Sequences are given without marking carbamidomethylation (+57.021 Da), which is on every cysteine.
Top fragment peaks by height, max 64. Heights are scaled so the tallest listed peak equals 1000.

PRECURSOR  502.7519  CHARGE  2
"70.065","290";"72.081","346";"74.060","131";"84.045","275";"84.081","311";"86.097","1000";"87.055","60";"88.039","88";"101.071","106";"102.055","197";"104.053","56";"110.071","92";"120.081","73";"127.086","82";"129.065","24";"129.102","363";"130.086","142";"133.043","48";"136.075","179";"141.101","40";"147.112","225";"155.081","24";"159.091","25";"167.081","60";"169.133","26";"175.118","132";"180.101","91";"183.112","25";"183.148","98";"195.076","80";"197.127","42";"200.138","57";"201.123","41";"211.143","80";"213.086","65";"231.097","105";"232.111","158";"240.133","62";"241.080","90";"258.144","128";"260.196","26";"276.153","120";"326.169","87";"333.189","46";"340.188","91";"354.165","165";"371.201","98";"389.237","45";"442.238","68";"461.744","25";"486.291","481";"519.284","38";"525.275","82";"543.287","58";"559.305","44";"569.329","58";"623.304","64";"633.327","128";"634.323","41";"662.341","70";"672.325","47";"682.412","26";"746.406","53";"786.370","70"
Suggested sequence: EEIM[Oxidation]PLEK
Conf.: 0.99
Modifications: oxidation on M4 | Matched intensity: 60% | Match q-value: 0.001 | Neutral mass: 1003.489 Da | Stretches of unproven order: none
Explained peaks:
* 86.097 = Imm-L/I
* 486.291 = y(4)
* 129.102 = y(1)-18
* 84.081 = Imm-K-17
* 70.065 = Imm-P
* 84.045 = Imm-E-18
* 147.112 = y(1)
* 102.055 = a(1)
* 354.165 = b(3)-18
* 130.086 = y(1)-17
* 258.144 = y(2)-18
* 633.327 = y(5)
* 276.153 = y(2)
* 231.097 = a(2)
* 183.148 = PL-28 internal
* 340.188 = PLE internal
* 241.080 = b(2)-18
* 211.143 = PL internal
* 569.329 = y(5)-64
* 104.053 = Imm-M
* 746.406 = y(6)
* 389.237 = y(3)
* 682.412 = y(6)-64

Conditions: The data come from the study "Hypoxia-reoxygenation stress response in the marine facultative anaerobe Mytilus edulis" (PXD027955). In terms of species, the sample is from Mytilus edulis. Digestive gland mitochondria; Pro-Q Diamond phosphoprotein enrichment; short SDS-PAGE, in-gel reduction, alkylation, trypsin digestion, StageTip cleanup; nano-LC reversed phase ESI-MS/MS on Q Exactive Plus, label-free. The sample: material: digestive gland mitochondria; extract: phosphoprotein enrichment; treatment: normoxic control. Protein cleavage by trypsin.